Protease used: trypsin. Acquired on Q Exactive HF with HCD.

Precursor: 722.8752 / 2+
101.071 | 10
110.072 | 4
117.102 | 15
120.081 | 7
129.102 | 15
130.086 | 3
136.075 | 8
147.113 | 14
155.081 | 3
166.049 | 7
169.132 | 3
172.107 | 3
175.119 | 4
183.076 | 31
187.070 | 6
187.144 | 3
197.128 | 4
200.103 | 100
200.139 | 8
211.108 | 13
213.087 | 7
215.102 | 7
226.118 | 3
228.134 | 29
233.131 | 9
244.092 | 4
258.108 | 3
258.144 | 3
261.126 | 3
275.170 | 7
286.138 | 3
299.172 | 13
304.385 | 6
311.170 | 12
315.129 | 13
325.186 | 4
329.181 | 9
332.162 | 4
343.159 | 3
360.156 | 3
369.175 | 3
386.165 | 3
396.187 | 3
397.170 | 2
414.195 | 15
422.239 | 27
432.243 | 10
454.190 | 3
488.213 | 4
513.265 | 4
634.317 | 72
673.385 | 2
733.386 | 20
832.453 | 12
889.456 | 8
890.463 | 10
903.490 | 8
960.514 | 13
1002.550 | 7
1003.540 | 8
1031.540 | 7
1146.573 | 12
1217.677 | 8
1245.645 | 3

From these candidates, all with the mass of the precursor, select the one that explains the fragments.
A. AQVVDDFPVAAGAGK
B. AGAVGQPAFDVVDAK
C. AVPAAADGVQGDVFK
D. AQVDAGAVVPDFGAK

(D)

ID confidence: very strong
Peak annotations: Q immonium at 101.071; F immonium at 120.081; y1-18 at 129.102; y1-17 at 130.086; y1 at 147.113; VP-28 internal at 169.132; a2 at 172.107; b2-17 at 183.076; DA internal at 187.070; VP internal at 197.128; b2 at 200.103; y2-18 at 200.139; PD internal at 213.087; VD internal at 215.102; QV internal at 228.134; DAG internal at 244.092; y3-17 at 258.144; y3 at 275.170; VDA internal at 286.138; b3 at 299.172; DAGA internal at 315.129; QVD internal at 343.159; PDF internal at 360.156; b4-18 at 396.187; b4-17 at 397.170; b4 at 414.195; y4 at 422.239; PDFGA internal at 488.213; y6 at 634.317; y7 at 733.386; y8 at 832.453; b10-18 at 890.463; y9 at 903.490; y10 at 960.514; y11 at 1031.540; y12 at 1146.573; y13 at 1245.645